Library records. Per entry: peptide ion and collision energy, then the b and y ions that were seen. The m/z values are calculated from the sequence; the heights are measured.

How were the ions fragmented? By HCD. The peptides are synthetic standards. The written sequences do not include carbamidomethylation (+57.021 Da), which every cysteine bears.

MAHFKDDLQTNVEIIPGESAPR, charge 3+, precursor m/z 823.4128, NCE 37
-----
175.12 [7] y1
272.17 [10] y2
340.14 [22] b3
343.21 [5] y3
357.18 [10] y7^2
430.24 [22] y4
487.21 [10] b4
559.28 [4] y5
594.28 [2] b10^2
616.30 [15] y6
651.30 [5] b11^2
700.84 [3] b12^2
713.36 [100] y7
730.33 [3] b6
826.44 [26] y8
845.36 [7] b7
939.53 [23] y9
955.48 [2] b17^2
958.45 [8] b8
1068.57 [27] y10
1086.50 [6] b9
1167.64 [6] y11
1187.55 [3] b10
-----

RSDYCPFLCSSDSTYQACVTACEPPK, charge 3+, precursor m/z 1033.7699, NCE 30
-----
147.11 [4] y1
244.14 [2] b2
244.17 [17] y2
341.22 [100] y3
341.63 [2] b5^2
359.17 [11] b3
390.16 [5] b6^2
463.69 [3] b7^2
470.26 [6] y4
520.24 [8] b8^2
522.23 [11] b4
531.24 [2] y9^2
600.25 [6] b9^2
630.29 [15] y5
682.26 [62] b5
701.33 [23] y6
779.31 [2] b6
802.38 [48] y7
901.44 [23] y8
920.37 [5] b15^2
926.38 [37] b7
1019.92 [6] b17^2
1039.47 [64] b8
1061.48 [47] y9
1087.46 [2] y19^2
1132.51 [54] y10
1199.50 [17] b9
1209.52 [3] y21^2
1260.57 [29] y11
1286.53 [9] b10
1373.56 [2] b11
1423.63 [12] y12
1488.59 [8] b12
1524.68 [2] y13
1575.62 [5] b13
-----

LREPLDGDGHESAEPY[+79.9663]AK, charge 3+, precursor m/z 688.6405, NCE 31
-----
147.11 [8] y1
218.15 [2] y2
461.18 [2] y3
545.77 [21] b10^2
556.23 [3] y9^2
558.23 [39] y4
584.74 [15] y10^2
609.37 [2] b5
610.29 [24] b11^2
653.80 [10] b12^2
670.76 [8] y12^2
689.32 [100] b13^2
724.40 [16] b6
753.84 [19] b14^2
758.31 [7] y6
833.34 [2] y15^2
845.34 [21] y7
896.45 [15] b8
923.89 [3] b16^2
953.47 [17] b9
959.40 [2] b17^2
974.39 [10] y8
1090.53 [2] b10
1506.68 [2] b14
-----

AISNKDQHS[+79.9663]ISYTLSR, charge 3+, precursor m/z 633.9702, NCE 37
-----
175.12 [75] y1
185.13 [100] b2
262.15 [40] y2
272.16 [17] b3
375.24 [34] y3
447.73 [13] b8^2
476.28 [67] y4
572.26 [11] y9^2
629.33 [43] b6
639.35 [82] y5
726.38 [46] y6
757.38 [72] b7
839.46 [15] y7
894.44 [14] b8
1006.46 [17] y8
-----

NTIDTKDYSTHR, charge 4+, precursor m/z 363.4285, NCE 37
-----
156.59 [15] y2^2
175.12 [100] y1
207.12 [8] y3^2
216.10 [3] b2
250.63 [9] y4^2
312.18 [50] y2
332.16 [7] y5^2
336.50 [5] y8^3
389.68 [11] y6^2
413.23 [55] y3
453.73 [17] y7^2
500.26 [97] y4
504.25 [5] y8^2
663.32 [61] y5
778.35 [69] y6
906.44 [8] y7
-----